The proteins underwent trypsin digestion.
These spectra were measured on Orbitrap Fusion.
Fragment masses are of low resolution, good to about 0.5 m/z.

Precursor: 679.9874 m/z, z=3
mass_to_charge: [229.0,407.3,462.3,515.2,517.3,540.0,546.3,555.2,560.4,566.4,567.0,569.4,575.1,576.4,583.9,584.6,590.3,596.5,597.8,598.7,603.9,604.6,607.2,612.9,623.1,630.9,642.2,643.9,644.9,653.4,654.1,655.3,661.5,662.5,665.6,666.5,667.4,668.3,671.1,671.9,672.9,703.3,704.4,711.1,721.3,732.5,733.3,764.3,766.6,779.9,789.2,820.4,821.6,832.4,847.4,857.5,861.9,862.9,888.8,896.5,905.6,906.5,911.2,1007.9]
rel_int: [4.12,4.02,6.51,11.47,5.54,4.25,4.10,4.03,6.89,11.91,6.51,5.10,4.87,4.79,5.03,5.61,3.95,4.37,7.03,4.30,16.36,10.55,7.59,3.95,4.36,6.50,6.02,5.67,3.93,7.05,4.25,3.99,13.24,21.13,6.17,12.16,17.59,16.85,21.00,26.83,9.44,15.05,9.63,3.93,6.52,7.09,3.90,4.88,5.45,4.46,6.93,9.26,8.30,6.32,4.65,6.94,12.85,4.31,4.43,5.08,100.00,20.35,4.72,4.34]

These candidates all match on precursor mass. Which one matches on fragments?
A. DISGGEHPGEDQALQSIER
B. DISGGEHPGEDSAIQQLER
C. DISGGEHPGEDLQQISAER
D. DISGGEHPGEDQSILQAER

DISGGEHPGEDLQQISAER, candidate C. Matched fragment ions of the b and y series: 6 for A, 7 for B, 13 for C and 7 for D.

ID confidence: firm, 99%
Marked peaks: 229.0: b(2)+, 462.3: y(4)+, 604.6: b(12)++, 671.9: y(12)++, 703.3: y(6)+, 861.9: y(16)++, 905.6: y(17)++